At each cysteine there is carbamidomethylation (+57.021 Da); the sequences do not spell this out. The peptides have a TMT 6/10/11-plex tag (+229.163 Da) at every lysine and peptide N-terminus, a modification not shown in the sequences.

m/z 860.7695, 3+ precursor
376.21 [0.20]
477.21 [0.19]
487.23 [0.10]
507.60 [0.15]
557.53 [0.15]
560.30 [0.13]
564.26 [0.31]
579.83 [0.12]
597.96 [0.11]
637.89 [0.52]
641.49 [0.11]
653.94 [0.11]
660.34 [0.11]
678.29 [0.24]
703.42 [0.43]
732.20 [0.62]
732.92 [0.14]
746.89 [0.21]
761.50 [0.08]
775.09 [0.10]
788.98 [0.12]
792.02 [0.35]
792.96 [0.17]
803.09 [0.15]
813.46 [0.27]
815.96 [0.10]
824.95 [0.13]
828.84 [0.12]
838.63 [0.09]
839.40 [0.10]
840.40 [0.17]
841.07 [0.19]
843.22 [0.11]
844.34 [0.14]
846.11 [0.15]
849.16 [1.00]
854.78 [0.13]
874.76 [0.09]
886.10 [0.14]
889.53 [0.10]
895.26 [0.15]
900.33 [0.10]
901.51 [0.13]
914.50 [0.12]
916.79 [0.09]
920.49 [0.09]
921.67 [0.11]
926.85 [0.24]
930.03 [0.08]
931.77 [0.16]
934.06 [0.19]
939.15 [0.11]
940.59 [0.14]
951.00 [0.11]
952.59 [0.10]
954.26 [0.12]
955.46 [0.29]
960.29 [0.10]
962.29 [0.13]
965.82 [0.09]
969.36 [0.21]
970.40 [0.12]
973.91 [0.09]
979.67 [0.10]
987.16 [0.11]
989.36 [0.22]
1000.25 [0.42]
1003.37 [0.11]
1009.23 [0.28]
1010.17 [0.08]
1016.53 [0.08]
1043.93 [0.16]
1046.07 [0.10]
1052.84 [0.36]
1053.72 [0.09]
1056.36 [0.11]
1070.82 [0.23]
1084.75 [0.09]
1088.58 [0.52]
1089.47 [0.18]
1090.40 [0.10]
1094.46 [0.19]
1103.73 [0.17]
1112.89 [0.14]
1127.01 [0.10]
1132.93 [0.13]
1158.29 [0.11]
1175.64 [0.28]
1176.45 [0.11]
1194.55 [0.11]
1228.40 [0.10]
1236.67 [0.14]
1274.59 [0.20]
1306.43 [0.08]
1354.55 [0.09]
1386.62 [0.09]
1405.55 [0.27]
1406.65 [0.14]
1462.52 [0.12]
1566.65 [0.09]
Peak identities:
376.21 → y1+
477.21 → y2+
564.26 → y3+
678.29 → y4+
955.46 → y6+
1175.64 → y8+
653.94 → y9++
746.89 → y10++
889.53 → y13++
989.36 → b8+
1088.58 → b9+
1274.59 → b10+
637.89 → b10++
1405.55 → b11+
703.42 → b11++
732.20 → b12++
813.46 → b13++
1052.84 → b17++
660.34 → y4-H2O+
1089.47 → b9+ M+1
1176.45 → y8+ M+1
1406.65 → b11+ M+1
Proposed peptide: LGAGQFGEVWMGYYNNSTK (99%)
PTMs: only the fixed ones
Monoisotopic mass: 2579.2884 Da
Matched intensity: 35%
From protein: Tyrosine-protein kinase Lyn (LYN, P07948)
Location: 253-271
Observed mass: 2579.287 Da
Order taken from the database: L1-F6, G7-E8, Y14-N15

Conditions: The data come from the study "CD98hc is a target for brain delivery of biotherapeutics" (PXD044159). Species of origin: Homo sapiens. Proteins were digested with trypsin. MS instrument: Orbitrap Fusion | fragmentation: CID. Fragments were measured at unit resolution, so match them within 0.5 m/z.